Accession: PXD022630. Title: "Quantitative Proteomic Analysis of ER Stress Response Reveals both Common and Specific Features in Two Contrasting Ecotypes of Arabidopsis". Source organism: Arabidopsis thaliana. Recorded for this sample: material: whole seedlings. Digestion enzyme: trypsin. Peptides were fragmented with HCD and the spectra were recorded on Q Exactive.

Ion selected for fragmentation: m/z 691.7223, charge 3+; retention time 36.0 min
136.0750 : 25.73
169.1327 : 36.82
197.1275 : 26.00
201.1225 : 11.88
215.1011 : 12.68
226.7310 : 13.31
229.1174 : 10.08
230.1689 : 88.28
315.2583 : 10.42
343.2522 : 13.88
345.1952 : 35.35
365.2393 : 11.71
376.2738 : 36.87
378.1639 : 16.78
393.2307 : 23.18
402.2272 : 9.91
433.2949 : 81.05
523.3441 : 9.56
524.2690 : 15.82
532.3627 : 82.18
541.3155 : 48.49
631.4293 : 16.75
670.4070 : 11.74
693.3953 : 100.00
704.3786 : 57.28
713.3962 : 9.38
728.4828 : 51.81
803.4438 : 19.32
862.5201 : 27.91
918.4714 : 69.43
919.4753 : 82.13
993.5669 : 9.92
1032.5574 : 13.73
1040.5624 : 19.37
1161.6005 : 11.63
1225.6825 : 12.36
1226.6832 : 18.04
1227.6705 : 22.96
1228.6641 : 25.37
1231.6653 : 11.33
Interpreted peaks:
| m/z | ion |
|---|---|
| 376.2738 | y(1) |
| 433.2949 | y(2) |
| 532.3627 | y(3) |
| 631.4293 | y(4) |
| 728.4828 | y(5) |
| 345.1952 | b(1) |
| 541.3155 | b(3) |
| 704.3786 | b(4) |
| 803.4438 | b(5) |
| 918.4714 | b(6) |
| 169.1327 | int(PV-CO) |
| 197.1275 | int(PV) |
| 201.1225 | int(DL-CO) |
| 215.1011 | int(VD) |
| 229.1174 | int(DL) |
| 378.1639 | int(YVD) |
| 136.0750 | Y immonium |
| 230.1689 | intact tag |
Candidate peptides:
- [+229.1629]-DPVYVDLEANPVVGK[+229.1629] (prob. 99%)
Molecular formula: C89[13C]8H155N19[15N]2O28
Precursor mass error: -5.2 ppm
Bond coverage: 10 of 14
Precursor neutral mass: 2072.145 Da